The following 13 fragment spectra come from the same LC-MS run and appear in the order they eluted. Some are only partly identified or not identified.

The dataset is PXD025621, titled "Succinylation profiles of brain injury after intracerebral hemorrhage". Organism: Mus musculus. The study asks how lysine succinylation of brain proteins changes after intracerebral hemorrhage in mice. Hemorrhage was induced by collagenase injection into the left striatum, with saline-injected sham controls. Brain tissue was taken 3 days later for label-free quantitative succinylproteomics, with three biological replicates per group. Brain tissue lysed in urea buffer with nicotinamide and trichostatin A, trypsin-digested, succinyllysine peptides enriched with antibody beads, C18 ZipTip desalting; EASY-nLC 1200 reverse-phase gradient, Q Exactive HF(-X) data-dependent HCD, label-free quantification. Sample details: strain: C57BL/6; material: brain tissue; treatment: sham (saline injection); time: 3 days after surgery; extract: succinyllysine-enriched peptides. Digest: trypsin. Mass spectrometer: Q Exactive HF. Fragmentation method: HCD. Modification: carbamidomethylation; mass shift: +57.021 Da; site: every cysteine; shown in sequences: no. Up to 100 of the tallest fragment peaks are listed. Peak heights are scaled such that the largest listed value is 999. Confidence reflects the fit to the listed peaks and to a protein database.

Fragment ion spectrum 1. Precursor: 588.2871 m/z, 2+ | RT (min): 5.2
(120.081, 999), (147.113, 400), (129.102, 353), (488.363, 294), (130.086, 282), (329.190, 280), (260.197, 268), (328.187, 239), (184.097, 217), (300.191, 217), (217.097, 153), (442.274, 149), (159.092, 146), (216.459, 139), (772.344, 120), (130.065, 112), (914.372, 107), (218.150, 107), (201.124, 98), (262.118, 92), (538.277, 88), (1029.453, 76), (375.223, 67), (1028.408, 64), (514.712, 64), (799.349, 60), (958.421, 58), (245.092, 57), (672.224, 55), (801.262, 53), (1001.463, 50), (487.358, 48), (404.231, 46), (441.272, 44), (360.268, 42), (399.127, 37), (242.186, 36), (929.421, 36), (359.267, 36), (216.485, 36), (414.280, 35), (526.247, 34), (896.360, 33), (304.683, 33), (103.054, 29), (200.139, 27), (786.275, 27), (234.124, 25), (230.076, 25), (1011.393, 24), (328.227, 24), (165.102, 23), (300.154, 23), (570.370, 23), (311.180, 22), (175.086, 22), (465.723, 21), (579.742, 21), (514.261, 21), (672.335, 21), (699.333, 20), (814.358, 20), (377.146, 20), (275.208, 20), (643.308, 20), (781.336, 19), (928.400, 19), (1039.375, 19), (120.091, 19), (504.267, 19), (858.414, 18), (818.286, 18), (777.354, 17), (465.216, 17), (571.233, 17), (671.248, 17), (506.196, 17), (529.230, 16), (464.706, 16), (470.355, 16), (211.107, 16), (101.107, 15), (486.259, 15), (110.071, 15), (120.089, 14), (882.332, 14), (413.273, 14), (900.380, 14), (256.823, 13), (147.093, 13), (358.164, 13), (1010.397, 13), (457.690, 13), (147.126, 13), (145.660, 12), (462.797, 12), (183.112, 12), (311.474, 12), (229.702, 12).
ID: K[Succinyl]EREEWAK, 0.85
Calculated monoisotopic mass: 1174.5619 Da
Bond coverage: 6 of 7
Protein's organism: Mus musculus
Assignments: 147.11 y1 | 129.10 y1-H2O | 130.09 y1-NH3 | 159.09 imm(W) | 772.34 b5 | 218.15 y2 | 201.12 a1 | 1029.45 b7 | 958.42 b6 | 1001.46 a7 | 404.23 y3 | 200.14 y2-H2O | 465.72 y7-NH3++ | 514.26 b3 | 643.31 b4 | 101.11 imm(K) | 486.26 a3 | 358.16 b2

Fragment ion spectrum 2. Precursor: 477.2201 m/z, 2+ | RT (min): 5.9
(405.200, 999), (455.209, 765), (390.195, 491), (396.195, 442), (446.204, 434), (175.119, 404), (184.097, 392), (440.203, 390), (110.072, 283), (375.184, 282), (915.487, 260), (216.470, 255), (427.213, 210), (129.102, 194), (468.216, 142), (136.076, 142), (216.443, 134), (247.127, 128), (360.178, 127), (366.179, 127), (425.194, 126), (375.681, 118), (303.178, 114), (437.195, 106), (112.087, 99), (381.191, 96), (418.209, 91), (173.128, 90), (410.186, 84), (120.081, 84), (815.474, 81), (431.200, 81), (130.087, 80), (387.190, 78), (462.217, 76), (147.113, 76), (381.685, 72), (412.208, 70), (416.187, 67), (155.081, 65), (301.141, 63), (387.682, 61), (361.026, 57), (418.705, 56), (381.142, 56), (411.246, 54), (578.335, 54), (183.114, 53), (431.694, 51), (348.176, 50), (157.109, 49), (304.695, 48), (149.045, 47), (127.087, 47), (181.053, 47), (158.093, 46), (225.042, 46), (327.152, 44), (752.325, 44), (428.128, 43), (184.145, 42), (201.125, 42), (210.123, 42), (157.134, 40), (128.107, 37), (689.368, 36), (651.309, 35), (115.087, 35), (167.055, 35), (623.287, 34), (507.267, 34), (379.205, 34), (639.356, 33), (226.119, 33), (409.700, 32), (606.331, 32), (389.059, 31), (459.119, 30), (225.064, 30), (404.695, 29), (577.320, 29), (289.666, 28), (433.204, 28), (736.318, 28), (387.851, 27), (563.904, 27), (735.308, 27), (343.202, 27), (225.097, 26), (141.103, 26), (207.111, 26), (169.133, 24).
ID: no reliable match

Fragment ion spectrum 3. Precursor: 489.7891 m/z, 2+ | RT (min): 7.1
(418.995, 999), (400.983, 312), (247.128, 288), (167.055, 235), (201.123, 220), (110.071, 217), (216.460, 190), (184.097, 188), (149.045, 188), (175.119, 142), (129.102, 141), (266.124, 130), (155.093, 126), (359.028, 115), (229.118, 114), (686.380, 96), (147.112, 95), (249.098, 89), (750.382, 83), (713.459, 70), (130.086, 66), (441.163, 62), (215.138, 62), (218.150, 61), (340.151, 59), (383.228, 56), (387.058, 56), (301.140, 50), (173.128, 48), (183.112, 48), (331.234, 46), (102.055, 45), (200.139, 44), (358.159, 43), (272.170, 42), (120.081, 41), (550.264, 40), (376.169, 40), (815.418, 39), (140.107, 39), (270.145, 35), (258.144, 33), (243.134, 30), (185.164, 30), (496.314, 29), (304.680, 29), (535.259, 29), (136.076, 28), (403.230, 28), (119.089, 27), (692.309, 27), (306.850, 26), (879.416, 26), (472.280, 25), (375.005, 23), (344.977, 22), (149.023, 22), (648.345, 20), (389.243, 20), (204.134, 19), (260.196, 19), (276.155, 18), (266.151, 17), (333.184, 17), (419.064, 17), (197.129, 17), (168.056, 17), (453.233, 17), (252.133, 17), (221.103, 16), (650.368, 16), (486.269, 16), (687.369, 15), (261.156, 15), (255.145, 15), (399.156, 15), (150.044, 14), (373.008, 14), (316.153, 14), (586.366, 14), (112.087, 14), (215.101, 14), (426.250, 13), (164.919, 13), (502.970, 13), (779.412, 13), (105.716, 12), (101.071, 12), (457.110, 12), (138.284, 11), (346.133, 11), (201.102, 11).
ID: HQPTAIIAK, 0.70
Assignments: 201.12 y2-NH3 | 110.07 imm(H) | 129.10 y1-H2O | 266.12 b2 | 147.11 y1 | 249.10 b2-NH3 | 713.46 y7 | 130.09 y1-NH3 | 218.15 y2 | 331.23 y3 | 200.14 y2-H2O | 535.26 b5 | 648.35 b6 | 101.07 imm(Q)

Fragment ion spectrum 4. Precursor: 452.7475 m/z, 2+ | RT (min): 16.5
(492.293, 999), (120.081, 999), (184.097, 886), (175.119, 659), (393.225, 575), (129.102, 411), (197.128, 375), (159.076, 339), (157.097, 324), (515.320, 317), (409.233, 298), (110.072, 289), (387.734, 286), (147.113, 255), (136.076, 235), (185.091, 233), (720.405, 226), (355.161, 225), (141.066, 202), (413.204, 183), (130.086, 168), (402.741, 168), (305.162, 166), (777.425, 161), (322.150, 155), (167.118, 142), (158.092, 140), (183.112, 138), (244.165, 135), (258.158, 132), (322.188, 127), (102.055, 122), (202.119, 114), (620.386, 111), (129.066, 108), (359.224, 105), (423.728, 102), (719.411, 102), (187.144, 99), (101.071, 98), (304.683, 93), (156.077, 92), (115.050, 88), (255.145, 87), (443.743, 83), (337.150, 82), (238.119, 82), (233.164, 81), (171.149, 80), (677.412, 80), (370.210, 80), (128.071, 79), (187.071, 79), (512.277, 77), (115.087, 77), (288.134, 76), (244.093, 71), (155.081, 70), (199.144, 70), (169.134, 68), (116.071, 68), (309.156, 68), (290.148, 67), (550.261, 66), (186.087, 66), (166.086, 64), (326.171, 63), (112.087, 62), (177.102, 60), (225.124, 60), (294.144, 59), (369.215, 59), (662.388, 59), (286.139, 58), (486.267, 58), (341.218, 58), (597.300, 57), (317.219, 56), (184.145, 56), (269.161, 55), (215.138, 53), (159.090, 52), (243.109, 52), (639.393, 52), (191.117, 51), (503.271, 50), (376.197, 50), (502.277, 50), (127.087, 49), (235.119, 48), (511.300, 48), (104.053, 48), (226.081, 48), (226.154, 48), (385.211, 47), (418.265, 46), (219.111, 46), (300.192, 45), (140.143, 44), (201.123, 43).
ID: GGAGFPTGLK, 0.95
Calculated monoisotopic mass: 903.4814 Da
Bond coverage: 7 of 9
Protein's organism: Mus musculus
Assignments: 120.08 imm(F) | 129.10 y1-H2O | 515.32 y5 | 147.11 y1 | 130.09 y1-NH3 | 158.09 a3 | 719.41 y7 | 115.05 b2 | 443.74 prec-H2O++ | 186.09 b3 | 662.39 y6 | 317.22 y3 | 243.11 b4 | 418.27 y4 | 300.19 y3-NH3

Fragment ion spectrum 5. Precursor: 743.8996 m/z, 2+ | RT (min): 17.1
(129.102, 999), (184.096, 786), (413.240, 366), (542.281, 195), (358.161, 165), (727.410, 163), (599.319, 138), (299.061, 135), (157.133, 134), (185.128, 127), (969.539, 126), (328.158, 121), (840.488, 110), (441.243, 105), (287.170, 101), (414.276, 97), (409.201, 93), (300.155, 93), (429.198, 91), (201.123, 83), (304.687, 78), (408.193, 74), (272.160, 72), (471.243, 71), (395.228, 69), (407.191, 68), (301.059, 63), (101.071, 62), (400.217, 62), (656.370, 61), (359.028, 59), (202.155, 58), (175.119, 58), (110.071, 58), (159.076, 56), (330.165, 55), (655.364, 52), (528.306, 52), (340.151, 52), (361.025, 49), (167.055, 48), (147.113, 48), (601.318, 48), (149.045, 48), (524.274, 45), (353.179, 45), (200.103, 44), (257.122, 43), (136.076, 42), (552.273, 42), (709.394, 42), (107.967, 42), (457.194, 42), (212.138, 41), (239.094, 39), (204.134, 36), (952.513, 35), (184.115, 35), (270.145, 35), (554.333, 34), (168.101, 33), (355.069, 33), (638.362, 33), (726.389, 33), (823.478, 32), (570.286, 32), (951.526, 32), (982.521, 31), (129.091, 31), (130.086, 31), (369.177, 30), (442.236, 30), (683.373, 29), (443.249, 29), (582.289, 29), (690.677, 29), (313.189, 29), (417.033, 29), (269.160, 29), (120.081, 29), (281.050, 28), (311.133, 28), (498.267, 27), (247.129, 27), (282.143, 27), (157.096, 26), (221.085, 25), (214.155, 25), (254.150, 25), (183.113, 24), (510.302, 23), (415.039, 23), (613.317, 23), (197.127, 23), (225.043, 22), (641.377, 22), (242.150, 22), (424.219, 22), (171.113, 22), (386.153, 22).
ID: unidentified

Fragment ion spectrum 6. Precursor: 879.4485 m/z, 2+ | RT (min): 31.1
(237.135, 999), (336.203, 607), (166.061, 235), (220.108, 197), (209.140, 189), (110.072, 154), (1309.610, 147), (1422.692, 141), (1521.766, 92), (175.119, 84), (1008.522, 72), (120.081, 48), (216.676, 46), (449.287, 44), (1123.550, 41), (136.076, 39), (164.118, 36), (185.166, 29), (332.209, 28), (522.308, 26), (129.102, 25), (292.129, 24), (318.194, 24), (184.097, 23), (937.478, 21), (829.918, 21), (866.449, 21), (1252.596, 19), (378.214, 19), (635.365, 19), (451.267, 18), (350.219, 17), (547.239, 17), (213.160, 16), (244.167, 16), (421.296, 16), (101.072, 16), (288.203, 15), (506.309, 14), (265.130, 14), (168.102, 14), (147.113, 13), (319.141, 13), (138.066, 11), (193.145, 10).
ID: not identified

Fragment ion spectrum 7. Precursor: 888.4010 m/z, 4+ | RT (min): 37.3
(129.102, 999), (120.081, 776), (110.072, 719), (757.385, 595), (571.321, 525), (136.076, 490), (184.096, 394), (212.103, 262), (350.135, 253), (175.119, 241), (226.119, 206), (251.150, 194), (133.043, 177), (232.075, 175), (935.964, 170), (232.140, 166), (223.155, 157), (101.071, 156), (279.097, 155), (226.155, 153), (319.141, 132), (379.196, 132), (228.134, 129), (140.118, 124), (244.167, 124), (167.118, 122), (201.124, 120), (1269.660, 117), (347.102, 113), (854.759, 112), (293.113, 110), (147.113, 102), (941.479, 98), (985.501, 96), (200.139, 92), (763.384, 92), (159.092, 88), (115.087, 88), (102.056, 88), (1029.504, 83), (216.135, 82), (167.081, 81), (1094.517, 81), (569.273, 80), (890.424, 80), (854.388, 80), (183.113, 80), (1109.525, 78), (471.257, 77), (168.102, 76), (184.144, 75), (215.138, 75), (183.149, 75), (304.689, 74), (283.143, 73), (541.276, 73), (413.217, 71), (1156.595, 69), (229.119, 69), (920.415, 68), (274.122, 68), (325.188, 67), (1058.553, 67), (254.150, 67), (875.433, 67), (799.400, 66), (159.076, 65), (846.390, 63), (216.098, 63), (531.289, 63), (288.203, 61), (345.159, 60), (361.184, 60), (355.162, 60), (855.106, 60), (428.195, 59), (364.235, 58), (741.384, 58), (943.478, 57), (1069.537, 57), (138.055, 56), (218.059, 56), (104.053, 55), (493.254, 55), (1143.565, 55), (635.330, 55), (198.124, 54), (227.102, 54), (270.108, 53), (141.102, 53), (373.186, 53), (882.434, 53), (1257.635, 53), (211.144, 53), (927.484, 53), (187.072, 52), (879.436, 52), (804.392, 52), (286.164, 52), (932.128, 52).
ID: ACIENGTSCIDICGEPQFLELMHAK[Succinyl]YHEK, 0.60
Assignments: 129.10 y1-H2O | 120.08 imm(F) | 110.07 imm(H) | 136.08 imm(Y) | 133.04 imm(C(cam)) | 232.08 b2 | 935.96 y14++ | 101.07 imm(Q) | 347.10 int. CGE | 147.11 y1 | 102.06 imm(E) | 413.22 y3 | 875.43 y6 | 345.16 b3 | 355.16 int. EPQ | 104.05 imm(M) | 373.19 int. PQF | 804.39 y5

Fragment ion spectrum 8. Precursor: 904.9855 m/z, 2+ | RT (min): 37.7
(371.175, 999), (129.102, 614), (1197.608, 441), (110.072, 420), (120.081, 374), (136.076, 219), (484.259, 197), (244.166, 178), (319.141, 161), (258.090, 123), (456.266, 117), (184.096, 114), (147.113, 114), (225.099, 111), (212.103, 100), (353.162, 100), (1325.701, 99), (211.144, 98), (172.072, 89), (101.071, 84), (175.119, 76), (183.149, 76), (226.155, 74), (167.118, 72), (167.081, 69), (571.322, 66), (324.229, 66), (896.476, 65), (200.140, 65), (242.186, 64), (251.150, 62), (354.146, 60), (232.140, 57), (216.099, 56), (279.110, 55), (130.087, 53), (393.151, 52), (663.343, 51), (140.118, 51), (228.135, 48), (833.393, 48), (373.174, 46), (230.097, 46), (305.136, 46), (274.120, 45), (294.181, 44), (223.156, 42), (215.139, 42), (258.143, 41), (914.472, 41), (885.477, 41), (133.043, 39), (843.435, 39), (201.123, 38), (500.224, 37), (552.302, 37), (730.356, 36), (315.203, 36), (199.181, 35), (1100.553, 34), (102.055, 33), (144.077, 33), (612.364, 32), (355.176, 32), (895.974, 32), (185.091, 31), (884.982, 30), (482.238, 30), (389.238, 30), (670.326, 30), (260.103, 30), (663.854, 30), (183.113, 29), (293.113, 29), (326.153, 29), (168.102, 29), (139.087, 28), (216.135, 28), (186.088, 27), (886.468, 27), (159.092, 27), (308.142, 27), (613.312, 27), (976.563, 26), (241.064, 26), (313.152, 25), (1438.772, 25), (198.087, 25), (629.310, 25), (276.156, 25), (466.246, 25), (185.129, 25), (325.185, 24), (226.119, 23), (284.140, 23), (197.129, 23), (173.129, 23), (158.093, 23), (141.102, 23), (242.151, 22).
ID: CPLLKPWALTFSYGR, 0.90
Calculated monoisotopic mass: 1807.9443 Da
Bond coverage: 12 of 14
Assignments: 371.18 b3 | 1197.61 y10 | 120.08 imm(F) | 136.08 imm(Y) | 484.26 b4 | 258.09 b2 | 456.27 a4 | 353.16 b3-H2O | 1325.70 y11 | 211.14 int. PL | 175.12 y1 | 183.15 int. PL-CO | 226.16 int. KP | 324.23 int. PLL | 896.48 prec-NH3++ | 242.19 int. LK | 232.14 y2 | 230.10 a2 | 215.14 int. LT | 914.47 y8 | 133.04 a1 | 843.44 y7 | 730.36 y6 | 1100.55 y9 | 355.18 int. PWA | 895.97 prec-H2O++ | 482.24 y4 | 159.09 imm(W) | 1438.77 y12 | 629.31 y5 | 466.25 b4-H2O | 185.13 int. AL | 284.14 int. PW | 197.13 int. LT-H2O | 158.09 y1-NH3

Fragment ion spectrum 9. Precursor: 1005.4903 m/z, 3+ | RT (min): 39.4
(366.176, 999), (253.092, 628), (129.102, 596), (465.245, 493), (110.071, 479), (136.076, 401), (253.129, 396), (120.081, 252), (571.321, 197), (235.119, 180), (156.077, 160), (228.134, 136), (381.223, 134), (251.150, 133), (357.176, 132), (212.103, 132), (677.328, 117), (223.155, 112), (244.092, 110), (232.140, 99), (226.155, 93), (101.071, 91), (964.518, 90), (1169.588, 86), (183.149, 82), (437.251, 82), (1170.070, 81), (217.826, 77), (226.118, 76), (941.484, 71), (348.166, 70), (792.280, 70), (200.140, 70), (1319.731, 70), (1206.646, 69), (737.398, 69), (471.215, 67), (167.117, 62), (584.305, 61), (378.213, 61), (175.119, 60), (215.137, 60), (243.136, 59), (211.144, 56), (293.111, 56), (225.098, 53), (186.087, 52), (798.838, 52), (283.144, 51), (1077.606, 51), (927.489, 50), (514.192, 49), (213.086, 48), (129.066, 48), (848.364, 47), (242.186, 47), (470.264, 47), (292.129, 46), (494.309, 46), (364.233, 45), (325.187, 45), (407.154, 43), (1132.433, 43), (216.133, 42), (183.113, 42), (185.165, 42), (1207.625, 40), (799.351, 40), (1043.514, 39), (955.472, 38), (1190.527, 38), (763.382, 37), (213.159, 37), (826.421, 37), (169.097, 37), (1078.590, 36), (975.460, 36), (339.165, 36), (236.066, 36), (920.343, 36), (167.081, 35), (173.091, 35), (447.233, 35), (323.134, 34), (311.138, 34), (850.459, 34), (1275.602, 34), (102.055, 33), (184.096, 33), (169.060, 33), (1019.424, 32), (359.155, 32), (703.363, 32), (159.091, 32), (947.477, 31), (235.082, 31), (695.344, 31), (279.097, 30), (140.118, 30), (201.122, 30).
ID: none found

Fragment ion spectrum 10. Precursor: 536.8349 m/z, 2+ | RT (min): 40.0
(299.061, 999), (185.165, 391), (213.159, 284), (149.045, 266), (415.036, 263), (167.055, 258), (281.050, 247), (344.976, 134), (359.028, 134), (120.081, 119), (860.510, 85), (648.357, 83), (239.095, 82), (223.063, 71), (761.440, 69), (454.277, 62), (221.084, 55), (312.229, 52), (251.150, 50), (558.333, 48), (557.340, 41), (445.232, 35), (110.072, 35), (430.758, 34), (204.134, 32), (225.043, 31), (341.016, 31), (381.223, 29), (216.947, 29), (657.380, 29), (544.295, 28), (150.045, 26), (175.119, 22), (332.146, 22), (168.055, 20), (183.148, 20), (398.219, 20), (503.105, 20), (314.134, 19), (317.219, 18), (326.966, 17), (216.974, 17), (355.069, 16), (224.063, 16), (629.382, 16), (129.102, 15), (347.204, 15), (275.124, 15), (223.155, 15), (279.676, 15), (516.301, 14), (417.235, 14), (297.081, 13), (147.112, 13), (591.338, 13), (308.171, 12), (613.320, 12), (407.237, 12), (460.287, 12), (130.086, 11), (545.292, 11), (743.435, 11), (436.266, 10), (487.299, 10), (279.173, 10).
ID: unknown

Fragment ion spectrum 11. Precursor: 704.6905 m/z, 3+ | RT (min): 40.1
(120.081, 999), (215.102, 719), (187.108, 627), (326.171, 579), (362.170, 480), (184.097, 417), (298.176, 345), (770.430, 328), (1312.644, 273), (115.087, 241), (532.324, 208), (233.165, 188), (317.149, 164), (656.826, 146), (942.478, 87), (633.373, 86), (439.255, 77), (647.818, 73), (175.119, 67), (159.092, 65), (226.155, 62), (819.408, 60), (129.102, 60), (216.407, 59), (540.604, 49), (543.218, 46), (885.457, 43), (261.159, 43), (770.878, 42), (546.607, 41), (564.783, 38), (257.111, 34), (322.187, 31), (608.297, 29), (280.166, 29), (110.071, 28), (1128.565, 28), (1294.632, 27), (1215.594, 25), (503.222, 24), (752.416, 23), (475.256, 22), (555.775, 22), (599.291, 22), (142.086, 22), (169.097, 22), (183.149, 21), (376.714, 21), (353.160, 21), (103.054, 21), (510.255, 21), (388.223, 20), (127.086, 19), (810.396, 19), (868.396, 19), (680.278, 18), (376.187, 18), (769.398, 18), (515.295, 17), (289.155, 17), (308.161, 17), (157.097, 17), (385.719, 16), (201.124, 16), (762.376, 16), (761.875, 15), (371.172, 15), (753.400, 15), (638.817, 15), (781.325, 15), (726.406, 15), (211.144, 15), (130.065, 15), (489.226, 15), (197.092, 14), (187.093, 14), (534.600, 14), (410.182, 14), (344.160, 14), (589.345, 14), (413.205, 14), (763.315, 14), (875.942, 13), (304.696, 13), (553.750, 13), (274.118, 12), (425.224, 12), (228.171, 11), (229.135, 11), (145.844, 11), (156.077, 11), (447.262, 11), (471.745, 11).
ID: not identified

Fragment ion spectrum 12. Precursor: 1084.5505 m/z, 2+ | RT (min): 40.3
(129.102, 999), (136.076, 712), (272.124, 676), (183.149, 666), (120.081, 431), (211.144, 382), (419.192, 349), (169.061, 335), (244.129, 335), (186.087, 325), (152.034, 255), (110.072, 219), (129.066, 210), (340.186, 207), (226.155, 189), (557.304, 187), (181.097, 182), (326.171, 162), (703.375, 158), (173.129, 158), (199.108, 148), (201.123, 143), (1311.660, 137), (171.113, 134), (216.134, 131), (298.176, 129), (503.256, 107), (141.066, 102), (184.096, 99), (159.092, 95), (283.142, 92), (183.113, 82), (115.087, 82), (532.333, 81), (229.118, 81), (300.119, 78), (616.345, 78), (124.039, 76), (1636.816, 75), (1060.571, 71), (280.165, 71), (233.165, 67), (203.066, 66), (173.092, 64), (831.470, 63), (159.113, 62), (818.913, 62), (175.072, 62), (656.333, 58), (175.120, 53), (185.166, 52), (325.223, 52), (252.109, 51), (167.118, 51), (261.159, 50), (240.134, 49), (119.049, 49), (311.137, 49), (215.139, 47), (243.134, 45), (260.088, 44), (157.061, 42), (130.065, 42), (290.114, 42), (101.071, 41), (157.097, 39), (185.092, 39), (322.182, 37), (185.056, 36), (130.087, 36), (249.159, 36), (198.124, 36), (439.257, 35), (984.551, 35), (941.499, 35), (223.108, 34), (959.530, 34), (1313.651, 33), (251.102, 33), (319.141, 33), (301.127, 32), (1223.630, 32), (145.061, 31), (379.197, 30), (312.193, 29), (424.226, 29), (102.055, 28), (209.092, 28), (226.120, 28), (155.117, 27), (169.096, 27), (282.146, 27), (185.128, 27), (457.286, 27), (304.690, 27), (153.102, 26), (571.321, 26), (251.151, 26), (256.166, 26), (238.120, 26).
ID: not identified

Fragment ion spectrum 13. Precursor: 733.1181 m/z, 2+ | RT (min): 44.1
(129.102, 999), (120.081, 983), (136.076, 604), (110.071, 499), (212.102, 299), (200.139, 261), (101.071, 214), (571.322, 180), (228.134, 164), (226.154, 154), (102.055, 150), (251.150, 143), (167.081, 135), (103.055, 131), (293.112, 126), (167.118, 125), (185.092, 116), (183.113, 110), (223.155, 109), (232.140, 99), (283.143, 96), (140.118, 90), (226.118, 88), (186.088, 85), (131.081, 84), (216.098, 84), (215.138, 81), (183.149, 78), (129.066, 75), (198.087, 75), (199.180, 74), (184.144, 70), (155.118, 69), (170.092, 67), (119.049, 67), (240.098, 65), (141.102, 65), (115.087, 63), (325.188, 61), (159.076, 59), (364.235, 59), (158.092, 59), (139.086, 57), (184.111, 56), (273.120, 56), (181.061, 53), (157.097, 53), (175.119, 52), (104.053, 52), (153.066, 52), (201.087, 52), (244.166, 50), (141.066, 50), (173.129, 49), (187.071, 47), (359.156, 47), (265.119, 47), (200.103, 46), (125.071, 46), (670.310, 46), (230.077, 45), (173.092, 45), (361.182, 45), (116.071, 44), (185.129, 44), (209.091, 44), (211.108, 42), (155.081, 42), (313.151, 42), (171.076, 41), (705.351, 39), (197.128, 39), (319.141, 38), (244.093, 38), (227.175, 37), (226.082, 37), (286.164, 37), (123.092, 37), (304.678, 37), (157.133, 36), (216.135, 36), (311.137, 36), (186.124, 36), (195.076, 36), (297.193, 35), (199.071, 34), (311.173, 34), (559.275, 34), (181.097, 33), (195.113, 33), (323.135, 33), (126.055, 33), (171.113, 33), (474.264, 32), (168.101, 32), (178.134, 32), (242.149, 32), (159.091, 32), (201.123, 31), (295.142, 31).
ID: none found